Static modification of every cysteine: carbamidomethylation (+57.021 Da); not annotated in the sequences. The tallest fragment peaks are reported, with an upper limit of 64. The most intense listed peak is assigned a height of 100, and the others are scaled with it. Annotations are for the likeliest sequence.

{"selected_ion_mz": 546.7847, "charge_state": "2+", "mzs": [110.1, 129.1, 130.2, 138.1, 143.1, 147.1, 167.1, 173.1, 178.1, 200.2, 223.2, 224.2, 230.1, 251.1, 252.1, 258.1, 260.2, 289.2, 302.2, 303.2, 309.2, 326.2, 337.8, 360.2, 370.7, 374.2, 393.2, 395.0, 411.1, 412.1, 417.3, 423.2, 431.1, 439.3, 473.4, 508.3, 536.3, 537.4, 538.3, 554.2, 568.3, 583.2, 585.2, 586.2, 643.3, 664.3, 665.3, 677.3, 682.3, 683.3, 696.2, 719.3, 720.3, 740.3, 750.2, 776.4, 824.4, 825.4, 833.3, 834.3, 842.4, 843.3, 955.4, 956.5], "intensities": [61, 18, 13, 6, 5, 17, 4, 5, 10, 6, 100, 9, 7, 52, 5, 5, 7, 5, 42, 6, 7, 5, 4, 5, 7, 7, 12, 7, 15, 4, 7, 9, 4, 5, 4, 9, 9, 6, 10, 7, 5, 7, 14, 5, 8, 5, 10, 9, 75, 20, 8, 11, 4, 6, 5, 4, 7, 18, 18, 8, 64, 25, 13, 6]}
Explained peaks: 147.1: y1+; 260.2: y2+; 374.2: y3+; 585.2: y5+; 682.3: y6+; 842.4: y7+; 955.4: y8+; 251.1: b2+; 411.1: b3+; 508.3: b4+; 719.3: b6+; 833.3: b7+; 129.1: y1-H2O+; 568.3: y5-NH3+; 664.3: y6-H2O+; 665.3: y6-NH3+; 824.4: y7-H2O+; 825.4: y7-NH3+; 393.2: b3-H2O+; 223.2: a2+; 412.1: b3+ 13C; 586.2: y5+ 13C; 683.3: y6+ 13C; 720.3: b6+ 13C; 834.3: b7+ 13C; 843.3: y7+ 13C; 956.5: y8+ 13C
Peptide call: HICPPNNLK
Posterior probability: 99%
Modified residues: only the fixed ones; Chemical formula: C47H77N15O13S; Precursor mass error: +0.2 ppm; Explained intensity: 62%; Precursor neutral mass: 1091.555 Da; Order not shown by the fragments: P5-N6

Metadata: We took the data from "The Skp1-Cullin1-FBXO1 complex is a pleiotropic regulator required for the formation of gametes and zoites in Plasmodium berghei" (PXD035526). Organism of origin: Plasmodium berghei anka. Fragment tolerance: 0.5 m/z.